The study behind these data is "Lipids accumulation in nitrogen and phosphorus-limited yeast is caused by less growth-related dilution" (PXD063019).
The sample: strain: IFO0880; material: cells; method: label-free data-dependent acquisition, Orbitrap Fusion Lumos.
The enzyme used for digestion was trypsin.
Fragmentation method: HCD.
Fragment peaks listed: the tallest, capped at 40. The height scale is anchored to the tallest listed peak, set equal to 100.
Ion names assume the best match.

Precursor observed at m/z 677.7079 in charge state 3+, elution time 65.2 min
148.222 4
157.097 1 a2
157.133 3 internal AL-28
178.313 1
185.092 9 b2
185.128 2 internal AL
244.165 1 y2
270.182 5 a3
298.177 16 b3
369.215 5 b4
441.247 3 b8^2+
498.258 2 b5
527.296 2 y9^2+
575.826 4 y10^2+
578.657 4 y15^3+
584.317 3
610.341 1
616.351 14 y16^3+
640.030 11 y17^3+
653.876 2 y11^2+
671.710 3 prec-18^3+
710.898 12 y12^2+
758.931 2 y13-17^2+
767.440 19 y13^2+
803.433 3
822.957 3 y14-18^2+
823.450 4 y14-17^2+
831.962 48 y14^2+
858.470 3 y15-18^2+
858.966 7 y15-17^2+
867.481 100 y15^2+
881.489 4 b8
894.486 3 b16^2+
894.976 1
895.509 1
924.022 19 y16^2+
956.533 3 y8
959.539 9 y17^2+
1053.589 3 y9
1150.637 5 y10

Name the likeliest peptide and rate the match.
(+42.01)-AALAELNRPPPFTRPNPK [0.99]